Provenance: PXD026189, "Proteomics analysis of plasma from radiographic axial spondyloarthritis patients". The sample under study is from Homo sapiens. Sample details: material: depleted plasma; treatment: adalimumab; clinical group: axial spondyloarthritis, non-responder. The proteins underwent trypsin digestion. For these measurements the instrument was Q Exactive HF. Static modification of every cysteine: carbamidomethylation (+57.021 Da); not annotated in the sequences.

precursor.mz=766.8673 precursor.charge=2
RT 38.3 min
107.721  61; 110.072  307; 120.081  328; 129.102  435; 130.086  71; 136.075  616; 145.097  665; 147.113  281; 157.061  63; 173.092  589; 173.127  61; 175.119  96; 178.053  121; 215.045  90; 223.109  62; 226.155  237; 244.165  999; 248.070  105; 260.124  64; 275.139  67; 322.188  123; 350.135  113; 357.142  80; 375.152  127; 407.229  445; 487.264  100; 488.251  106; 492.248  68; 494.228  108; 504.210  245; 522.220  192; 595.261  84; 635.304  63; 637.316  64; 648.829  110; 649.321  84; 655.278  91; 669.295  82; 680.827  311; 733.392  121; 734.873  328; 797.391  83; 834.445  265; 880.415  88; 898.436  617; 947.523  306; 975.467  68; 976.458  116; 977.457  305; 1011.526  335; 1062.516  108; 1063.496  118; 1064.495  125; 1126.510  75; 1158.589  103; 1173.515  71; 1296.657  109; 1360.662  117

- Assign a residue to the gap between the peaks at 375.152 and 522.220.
  The difference is 147.068, which corresponds to phenylalanine (F), residue mass 147.068.

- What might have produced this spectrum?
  {"TASDFITKM(+15.99)DYPK": 0.99}

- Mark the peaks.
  {"244.165": "y2", "145.097": "a2", "898.436": "y7", "136.075": "immonium Y", "173.092": "b2", "407.229": "y3", "129.102": "y1-18", "1011.526": "y8", "120.081": "immonium F", "734.873": "precursor-64^2+", "680.827": "y11^2+", "947.523": "y8-64", "147.113": "y1", "504.210": "b5-18", "226.155": "y2-18", "522.220": "b5", "375.152": "b4", "733.392": "y6-64", "350.135": "int SDF", "648.829": "y11-64^2+", "1296.657": "y11-64", "494.228": "a5", "1062.516": "b10-64", "1158.589": "y9", "797.391": "y6", "669.295": "y5", "357.142": "b4-18", "1126.510": "b10", "130.086": "y1-17", "637.316": "y10^2+", "260.124": "b3", "635.304": "b6"}

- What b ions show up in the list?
  b2, b3, b4, b5, b6 and b10.

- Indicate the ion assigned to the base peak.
  m/z: 244.165 | Ion: y2 | Description: the last 2 residues (PK), charge 1+